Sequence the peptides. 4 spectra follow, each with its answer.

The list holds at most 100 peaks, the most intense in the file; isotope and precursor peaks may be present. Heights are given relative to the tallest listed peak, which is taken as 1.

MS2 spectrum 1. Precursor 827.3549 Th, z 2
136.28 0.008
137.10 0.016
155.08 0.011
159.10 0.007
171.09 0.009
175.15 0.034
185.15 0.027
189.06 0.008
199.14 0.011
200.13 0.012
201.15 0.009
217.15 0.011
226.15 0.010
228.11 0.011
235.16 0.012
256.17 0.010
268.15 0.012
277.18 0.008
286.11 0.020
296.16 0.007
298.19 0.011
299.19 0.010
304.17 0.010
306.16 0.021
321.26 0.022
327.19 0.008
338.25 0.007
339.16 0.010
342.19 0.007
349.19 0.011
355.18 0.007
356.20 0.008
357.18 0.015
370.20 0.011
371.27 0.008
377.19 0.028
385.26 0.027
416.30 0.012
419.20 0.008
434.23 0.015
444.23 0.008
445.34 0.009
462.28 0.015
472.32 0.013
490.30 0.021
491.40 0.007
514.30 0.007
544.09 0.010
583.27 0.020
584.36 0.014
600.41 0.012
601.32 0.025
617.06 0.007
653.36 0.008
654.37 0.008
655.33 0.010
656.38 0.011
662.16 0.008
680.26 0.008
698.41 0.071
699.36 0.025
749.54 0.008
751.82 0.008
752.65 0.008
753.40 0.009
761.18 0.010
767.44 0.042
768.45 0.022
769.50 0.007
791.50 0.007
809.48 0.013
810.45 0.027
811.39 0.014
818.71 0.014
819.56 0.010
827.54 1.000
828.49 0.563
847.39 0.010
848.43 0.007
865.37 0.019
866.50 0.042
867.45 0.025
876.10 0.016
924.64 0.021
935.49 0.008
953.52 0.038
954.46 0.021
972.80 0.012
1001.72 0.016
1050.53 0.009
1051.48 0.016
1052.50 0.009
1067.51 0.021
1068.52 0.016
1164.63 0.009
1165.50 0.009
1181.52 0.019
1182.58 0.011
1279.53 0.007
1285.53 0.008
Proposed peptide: ESSANNSVS(+79.97)PSESLR(+10.01) (99%)
Chemical formula: C55[13C]6H103N16[15N]4O31P
Error: +2.1 ppm
Order not fixed by the main ion series: E1-S2, S7-V8
Ion assignments: {"698.41": "y6+", "767.44": "y7-H3PO4+", "866.50": "y8-H3PO4+", "953.52": "y9-H3PO4+", "185.15": "y1+", "385.26": "y3+", "601.32": "y5+", "867.45": "y8-H3PO4+ isotope", "699.36": "y6+ isotope", "768.45": "y7-H3PO4+ isotope", "1067.51": "y10-H3PO4+", "954.46": "y9-H3PO4+ isotope", "286.11": "b3-H2O+", "1181.52": "y11-H3PO4+", "865.37": "y7+", "1051.48": "y9+", "1068.52": "y10-H3PO4+ isotope", "357.18": "b4-H2O+", "1182.58": "y11-H3PO4+ isotope", "298.19": "y2+", "217.15": "b2+", "199.14": "b2-H2O+", "304.17": "b3+", "847.39": "y7-H2O+", "1165.50": "y10+", "1052.50": "y9+ isotope", "189.06": "a2+", "1279.53": "y11+", "514.30": "y4+"}

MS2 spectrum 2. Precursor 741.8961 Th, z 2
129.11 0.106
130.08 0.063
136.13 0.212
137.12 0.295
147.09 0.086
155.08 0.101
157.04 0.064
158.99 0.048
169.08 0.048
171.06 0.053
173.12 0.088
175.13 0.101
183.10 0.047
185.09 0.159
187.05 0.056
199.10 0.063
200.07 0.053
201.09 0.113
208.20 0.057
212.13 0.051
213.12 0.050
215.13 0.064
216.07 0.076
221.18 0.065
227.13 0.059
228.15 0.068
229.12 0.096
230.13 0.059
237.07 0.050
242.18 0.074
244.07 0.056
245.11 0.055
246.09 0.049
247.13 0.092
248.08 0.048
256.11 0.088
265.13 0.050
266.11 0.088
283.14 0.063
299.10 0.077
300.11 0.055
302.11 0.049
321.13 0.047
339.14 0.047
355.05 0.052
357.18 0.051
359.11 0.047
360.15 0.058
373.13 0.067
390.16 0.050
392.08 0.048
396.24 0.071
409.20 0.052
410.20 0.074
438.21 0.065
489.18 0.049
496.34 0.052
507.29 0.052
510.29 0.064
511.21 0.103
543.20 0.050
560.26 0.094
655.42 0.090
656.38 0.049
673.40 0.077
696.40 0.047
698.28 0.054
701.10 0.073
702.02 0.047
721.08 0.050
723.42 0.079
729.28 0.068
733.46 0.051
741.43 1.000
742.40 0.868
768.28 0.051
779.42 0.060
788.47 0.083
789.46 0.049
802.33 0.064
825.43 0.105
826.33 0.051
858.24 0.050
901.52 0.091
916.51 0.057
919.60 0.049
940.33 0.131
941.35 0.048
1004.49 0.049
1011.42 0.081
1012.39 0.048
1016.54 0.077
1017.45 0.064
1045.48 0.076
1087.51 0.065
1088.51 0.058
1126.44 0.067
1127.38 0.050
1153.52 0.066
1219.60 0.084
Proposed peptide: K(+8.01)AMVEYEIDLQK(+8.01) (99%)
Chemical formula: C53[13C]12H107N11[15N]4O21S
Error: +0.4 ppm
Order not fixed by the main ion series: K1-A2, Y6-I8
Ion assignments: {"137.12": "y1-H2O+", "136.13": "Y immonium", "511.21": "y4+", "155.08": "y1+", "266.11": "y2-NH3+", "1045.48": "y8+", "410.20": "a4+", "396.24": "y3+", "1087.51": "b9+", "438.21": "b4+", "283.14": "y2+", "208.20": "b2+", "916.51": "y7+", "265.13": "y2-H2O+", "339.14": "b3+", "321.13": "b3-H2O+"}

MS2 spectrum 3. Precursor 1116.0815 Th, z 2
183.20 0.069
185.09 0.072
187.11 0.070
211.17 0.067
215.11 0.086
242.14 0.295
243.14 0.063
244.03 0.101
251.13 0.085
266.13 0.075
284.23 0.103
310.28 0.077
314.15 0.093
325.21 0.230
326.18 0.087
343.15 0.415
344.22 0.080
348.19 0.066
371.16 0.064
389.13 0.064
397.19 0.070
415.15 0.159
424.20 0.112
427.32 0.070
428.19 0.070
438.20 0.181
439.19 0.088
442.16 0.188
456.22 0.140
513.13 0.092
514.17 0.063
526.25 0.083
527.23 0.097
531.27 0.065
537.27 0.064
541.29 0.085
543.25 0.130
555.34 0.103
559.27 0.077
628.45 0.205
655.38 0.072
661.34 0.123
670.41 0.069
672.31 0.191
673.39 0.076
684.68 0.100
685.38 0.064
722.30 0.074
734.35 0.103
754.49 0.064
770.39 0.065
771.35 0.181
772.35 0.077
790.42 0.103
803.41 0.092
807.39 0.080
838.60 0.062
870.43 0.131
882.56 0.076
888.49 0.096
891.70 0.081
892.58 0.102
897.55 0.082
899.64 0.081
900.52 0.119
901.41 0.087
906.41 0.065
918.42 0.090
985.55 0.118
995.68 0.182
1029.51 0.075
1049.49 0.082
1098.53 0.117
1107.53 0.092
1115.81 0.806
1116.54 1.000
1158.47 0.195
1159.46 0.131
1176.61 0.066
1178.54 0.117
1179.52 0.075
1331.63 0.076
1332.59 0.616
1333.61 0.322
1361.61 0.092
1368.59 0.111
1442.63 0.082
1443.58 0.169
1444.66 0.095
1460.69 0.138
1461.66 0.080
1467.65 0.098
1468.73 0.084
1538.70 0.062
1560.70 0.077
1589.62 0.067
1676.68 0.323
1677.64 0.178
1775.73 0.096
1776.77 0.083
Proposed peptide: LQTLVSEQPNK(+8.01)DVVEQMEK(+8.01) (99%)
Chemical formula: C82[13C]12H159N21[15N]4O34S
Error: -0.1 ppm
Order not fixed by the main ion series: L1-Q2, E7-Q8, P9-K11, E18-K19
Ion assignments: {"1332.59": "y11+", "343.15": "b3+", "1676.68": "y14+", "1333.61": "y11+ isotope", "242.14": "b2+", "325.21": "b3-H2O+", "672.31": "y5+", "995.68": "y17++", "771.35": "y6+ or b7+", "438.20": "b4-H2O+", "1677.64": "y14+ isotope", "415.15": "y3+", "456.22": "b4+", "1460.69": "y12+ or b13+", "870.43": "y7+", "543.25": "y4+", "985.55": "y8+", "284.23": "y2+", "555.34": "b5+", "527.23": "a5+", "1775.73": "y15+", "888.49": "y15++", "1361.61": "b12+", "1776.77": "y15+ isotope", "1442.63": "b13-H2O+ or y12-H2O+", "673.39": "y5+ isotope", "266.13": "y2-H2O+", "397.19": "y3-H2O+", "1589.62": "y13+", "537.27": "b5-H2O+"}

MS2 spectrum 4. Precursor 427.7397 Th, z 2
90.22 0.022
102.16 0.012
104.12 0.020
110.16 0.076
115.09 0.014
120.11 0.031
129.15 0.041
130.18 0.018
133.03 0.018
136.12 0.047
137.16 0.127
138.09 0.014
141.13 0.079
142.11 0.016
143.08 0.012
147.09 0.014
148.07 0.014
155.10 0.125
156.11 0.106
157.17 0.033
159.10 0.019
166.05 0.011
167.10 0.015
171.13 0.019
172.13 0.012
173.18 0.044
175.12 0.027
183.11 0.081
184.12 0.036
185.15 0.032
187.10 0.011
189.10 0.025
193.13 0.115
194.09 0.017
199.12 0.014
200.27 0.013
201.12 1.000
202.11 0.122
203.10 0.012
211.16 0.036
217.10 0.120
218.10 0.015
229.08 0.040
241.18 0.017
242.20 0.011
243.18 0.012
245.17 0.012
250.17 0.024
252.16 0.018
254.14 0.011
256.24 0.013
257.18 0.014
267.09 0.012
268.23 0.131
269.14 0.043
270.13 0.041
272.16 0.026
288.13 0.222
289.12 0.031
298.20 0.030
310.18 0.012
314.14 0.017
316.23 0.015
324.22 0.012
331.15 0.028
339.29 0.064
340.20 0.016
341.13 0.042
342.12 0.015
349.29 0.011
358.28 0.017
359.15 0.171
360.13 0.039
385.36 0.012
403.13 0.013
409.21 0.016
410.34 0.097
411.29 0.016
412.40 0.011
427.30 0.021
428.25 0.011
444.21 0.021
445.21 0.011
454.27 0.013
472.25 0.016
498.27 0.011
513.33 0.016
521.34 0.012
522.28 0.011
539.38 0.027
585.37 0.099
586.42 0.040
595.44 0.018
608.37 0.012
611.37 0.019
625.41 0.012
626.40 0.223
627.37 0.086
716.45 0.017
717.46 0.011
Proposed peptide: DISEAALK(+8.01) (99%)
Chemical formula: C30[13C]6H63N7[15N]2O14
Error: +1.4 ppm
Order not fixed by the main ion series: D1-I2
Ion assignments: {"201.12": "a2+", "626.40": "y6+", "288.13": "a3+", "268.23": "y2+", "137.16": "y1-H2O+", "155.10": "y1+", "410.34": "y4+", "627.37": "y6+ isotope", "339.29": "y3+", "229.08": "b2+", "211.16": "b2-H2O+", "298.20": "b3-H2O+", "539.38": "y5+", "250.17": "y2-H2O+", "411.29": "y4+ isotope"}

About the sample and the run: Sample source (organism): Homo sapiens. Run on Orbitrap Fusion. Fragment tolerance: 0.5 m/z.